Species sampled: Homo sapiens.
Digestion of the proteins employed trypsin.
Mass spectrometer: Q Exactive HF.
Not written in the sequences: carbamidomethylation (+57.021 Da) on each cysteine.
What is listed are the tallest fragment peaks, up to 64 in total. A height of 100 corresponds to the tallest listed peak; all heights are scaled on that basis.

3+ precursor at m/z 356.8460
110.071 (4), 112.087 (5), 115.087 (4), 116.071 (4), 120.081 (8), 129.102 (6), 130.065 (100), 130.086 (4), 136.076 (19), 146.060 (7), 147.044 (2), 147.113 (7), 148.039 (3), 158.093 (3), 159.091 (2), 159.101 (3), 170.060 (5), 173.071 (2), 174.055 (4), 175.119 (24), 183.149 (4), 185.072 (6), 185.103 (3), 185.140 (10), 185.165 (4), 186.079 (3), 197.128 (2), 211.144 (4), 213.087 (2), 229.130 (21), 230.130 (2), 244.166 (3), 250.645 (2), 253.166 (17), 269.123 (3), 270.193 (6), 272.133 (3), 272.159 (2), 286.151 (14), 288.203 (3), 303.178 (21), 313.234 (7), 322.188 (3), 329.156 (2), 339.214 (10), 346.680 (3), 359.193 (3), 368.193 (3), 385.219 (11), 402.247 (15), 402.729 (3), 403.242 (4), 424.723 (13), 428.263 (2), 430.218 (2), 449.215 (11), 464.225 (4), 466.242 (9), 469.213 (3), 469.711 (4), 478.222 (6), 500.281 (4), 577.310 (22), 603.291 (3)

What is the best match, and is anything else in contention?
IRDW[Dioxidation]YQR (good, 90%)

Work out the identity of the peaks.
112.087 = imm. R-NH3, 136.076 = imm. Y, 158.093 = y1-NH3, 159.091 = imm. W, 175.119 = y1, 253.166 = b2-NH3, 270.193 = b2, 286.151 = y2-NH3, 303.178 = y2, 368.193 = b3-NH3, 385.219 = b3, 449.215 = y3-NH3, 466.242 = y3, 469.213 = y6-H2O++, 469.711 = y6-NH3++, 478.222 = y6++, 603.291 = b4

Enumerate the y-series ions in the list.
y1, y2, y3 and y6.